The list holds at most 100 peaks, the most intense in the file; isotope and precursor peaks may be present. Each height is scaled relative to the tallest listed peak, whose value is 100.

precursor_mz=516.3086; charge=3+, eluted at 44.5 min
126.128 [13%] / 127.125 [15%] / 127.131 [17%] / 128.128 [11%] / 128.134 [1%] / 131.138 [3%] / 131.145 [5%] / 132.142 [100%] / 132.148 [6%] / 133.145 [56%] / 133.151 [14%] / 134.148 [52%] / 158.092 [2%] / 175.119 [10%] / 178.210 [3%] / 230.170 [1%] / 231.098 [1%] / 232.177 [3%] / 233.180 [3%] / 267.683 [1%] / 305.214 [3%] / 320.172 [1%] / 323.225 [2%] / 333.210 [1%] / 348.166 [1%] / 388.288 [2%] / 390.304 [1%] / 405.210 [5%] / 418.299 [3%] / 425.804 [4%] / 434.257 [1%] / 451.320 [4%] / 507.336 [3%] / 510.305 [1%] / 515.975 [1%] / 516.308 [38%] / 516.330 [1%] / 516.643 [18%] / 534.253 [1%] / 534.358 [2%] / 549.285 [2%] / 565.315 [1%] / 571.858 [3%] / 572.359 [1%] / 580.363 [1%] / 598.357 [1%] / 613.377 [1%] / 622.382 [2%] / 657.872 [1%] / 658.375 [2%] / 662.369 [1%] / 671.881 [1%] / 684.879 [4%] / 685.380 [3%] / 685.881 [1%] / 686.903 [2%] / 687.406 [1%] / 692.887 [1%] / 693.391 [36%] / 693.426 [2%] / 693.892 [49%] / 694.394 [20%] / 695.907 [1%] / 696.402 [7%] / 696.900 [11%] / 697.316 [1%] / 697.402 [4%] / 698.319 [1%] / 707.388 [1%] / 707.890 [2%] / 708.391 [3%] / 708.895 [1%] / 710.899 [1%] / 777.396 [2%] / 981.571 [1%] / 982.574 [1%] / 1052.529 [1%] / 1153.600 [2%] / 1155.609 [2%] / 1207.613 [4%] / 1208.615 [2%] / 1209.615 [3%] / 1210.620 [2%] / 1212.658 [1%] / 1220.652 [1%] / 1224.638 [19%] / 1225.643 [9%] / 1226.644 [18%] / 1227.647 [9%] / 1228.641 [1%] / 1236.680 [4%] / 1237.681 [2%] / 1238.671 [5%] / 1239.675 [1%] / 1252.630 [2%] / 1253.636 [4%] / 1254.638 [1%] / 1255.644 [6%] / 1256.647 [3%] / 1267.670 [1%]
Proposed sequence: [+304.2071]-LK[+304.2071]YETER (confidence 90%)
Mods: a TMTpro tag on the N-terminus and a TMTpro tag on K2
Calculated mass: 1545.9012 Da
Precursor error: +1.8 ppm
Share of listed intensity explained: 58%
Cleavages seen: 6 of 6
Measured neutral mass: 1545.904 Da
Peak assignments: 126.128 reporter, 127.125 reporter, 127.131 reporter, 128.128 reporter, 128.134 reporter, 131.138 reporter, 131.145 reporter, 132.142 reporter, 132.148 reporter, 133.145 reporter, 133.151 reporter, 134.148 reporter, 158.092 y1-NH3+, 175.119 y1+, 305.214 intact tag, 390.304 a1+, 405.210 y3+, 418.299 b1+, 425.804 b2++, 507.336 b3++, 510.305 p-H2O+++, 516.308 p+++, 516.643 p+++ isotope, 534.253 y4+, 565.315 y6++, 571.858 b4++, 572.359 b4++ isotope, 613.377 b5-H2O++, 622.382 b5++, 686.903 b6++, 687.406 b6++ isotope, 697.316 y5+, 698.319 y5+ isotope

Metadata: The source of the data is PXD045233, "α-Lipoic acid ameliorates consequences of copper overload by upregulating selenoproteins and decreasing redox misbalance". The sample is from Mus musculus. Sample details: strain: 3T3-L1; material: preadipocytes; method: TMTpro labelling, no fractionation. Proteins were digested with trypsin. Fragmentation was carried out by HCD.